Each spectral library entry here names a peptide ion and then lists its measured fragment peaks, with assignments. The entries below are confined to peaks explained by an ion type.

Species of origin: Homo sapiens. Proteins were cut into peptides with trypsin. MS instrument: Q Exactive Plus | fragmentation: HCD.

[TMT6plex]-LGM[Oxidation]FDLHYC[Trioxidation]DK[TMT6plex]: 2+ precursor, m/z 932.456
120.081   6 (Imm-F),
230.170   94 (cleaved tag),
315.258   9 (a(1)),
343.253   20 (b(1)),
376.274   100 (y(1)),
400.274   8 (b(2)),
483.311   5 (b(3)-CH4SO),
491.301   98 (y(2)),
642.294   11 (y(3)),
745.406   35 (b(5)-CH4SO),
809.404   9 (b(5)),
858.491   10 (b(6)-CH4SO),
922.489   4 (b(6)),
923.492   4 (b(6) M+1),
995.548   16 (b(7)-CH4SO),
996.551   18 (b(7)-CH4SO M+1),
1041.537   26 (b(7)-H2O),
1059.546   5 (b(7)),
1158.609   9 (b(8)-CH4SO)
Estimated probability: 0.90

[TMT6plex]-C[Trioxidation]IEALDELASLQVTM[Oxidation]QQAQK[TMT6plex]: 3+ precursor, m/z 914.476
173.128   7 (internal-SL-CO),
183.112   3 (internal-SL-H2O),
201.123   6 (internal-SL),
229.118   4 (internal-LD),
230.170   22 (cleaved tag),
242.149   7 (internal-LQ),
245.076   15 (internal-DE),
249.090   5 (internal-TM[Oxidation]),
276.101   4 (internal-M[Oxidation]Q),
311.170   3 (internal-SLQ-H2O),
329.181   6 (internal-SLQ),
358.159   5 (internal-LDE),
376.274   41 (y(1)),
377.148   4 (internal-TM[Oxidation]Q),
381.163   49 (b(1)),
400.218   2 (internal-ASLQ),
429.196   3 (internal-EALD),
466.252   3 (a(2)),
487.307   6 (y(2)-NH3),
494.247   36 (b(2)),
504.333   31 (y(2)),
505.206   3 (internal-TM[Oxidation]QQ),
575.370   39 (y(3)),
595.294   10 (a(3)),
623.289   69 (b(3)),
676.315   10 (b(4)-H2O),
685.418   3 (y(4)-H2O),
686.401   7 (y(4)-NH3),
694.326   100 (b(4)),
703.428   25 (y(4)),
789.401   4 (b(5)-H2O),
807.410   29 (b(5)),
814.459   11 (y(5)-NH3),
831.486   20 (y(5)),
922.437   10 (b(6)),
978.521   7 (y(6)),
1015.570   32 (y(7)-CH4SO),
1051.478   17 (b(7)),
1079.568   16 (y(7)),
1114.638   13 (y(8)-CH4SO),
1178.636   7 (y(8)),
1242.695   9 (y(9)-CH4SO),
1306.696   3 (y(9))
Estimated probability: 0.90

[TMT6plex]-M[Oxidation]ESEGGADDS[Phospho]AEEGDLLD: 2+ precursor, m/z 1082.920
229.118   10 (y(2)-H2O),
230.170   15 (cleaved tag),
247.128   28 (y(2)),
286.139   33 (internal-GDL),
302.097   33 (internal-ADD),
377.204   15 (b(1)),
431.140   10 (internal-EEGD),
442.249   16 (b(2)-CH4SO),
506.247   27 (b(2)),
529.281   14 (b(3)-CH4SO),
593.279   19 (b(3)),
658.323   39 (b(4)-CH4SO),
715.344   21 (b(5)-CH4SO),
722.321   75 (b(4)),
772.366   29 (b(6)-CH4SO),
779.342   37 (b(5)),
836.364   55 (b(6)),
843.403   38 (b(7)-CH4SO),
879.406   14 (a(7)),
889.390   12 (b(7)-H2O),
907.401   100 (b(7)),
958.429   66 (b(8)-CH4SO),
1004.417   10 (b(8)-H2O),
1022.428   84 (b(8)),
1073.456   38 (b(9)-CH4SO),
1137.454   28 (b(9)),
1206.476   34 (b(10)-H3PO4),
1277.514   51 (b(11)-H3PO4),
1406.555   19 (b(12)-H3PO4),
1707.647   9 (b(15)-H3PO4)
Estimated probability: 0.99

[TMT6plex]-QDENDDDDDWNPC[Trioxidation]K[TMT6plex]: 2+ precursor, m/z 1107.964
159.091   2 (Imm-W),
230.169   18 (cleaved tag),
330.232   2 (a(1)),
358.226   5 (b(1)),
359.247   1 (y(1)-NH3),
376.274   100 (y(1)),
473.254   12 (b(2)),
509.257   3 (y(2)-H2O),
527.268   14 (y(2)),
574.301   1 (a(3)),
602.296   4 (b(3)),
624.320   14 (y(3)),
716.338   3 (b(4)),
831.365   7 (b(5)),
946.391   6 (b(6)),
1061.418   5 (b(7)),
1176.445   6 (b(8)),
1273.461   2 (b(9)-H2O),
1274.458   2 (b(9)-H2O M+1),
1291.471   12 (b(9)),
1292.474   12 (b(9) M+1),
1449.555   1 (a(10)),
1450.558   2 (a(10) M+1),
1477.553   2 (b(10)),
1574.579   3 (b(11)-NH3),
1591.591   5 (b(11))
Estimated probability: 0.90

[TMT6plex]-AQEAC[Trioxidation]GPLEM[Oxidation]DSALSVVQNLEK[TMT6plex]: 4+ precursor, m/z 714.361
200.139   6 (internal-VQ-CO),
201.123   5 (internal-LS),
228.134   10 (internal-VQ),
230.170   31 (cleaved tag),
243.108   6 (internal-QN),
259.074   10 (internal-EM[Oxidation]-H2O),
263.069   13 (internal-M[Oxidation]D),
273.212   4 (a(1)),
277.085   5 (internal-EM[Oxidation]),
301.207   17 (b(1)),
332.090   11 (internal-M[Oxidation]DS-H2O),
340.186   4 (internal-PLE),
350.101   6 (internal-M[Oxidation]DS),
374.101   7 (internal-EM[Oxidation]D-H2O),
376.275   100 (y(1)),
392.112   4 (internal-EM[Oxidation]D),
421.749   6 (y(5)-H2O++),
429.265   26 (b(2)),
487.307   9 (y(2)-H2O),
505.317   92 (y(2)),
530.312   6 (a(3)),
558.307   34 (b(3)),
601.350   4 (a(4)),
611.335   5 (b(4)-H2O),
618.401   27 (y(3)),
629.344   55 (b(4)),
732.444   41 (y(4)),
780.338   14 (b(5)),
837.359   40 (b(6)),
842.492   4 (y(5)-H2O),
843.475   18 (y(5)-NH3),
860.501   18 (y(5)),
942.544   4 (y(6)-NH3),
959.570   10 (y(6)),
1047.494   11 (b(8)),
1145.674   5 (y(8)),
1176.540   7 (b(9))
Estimated probability: 0.90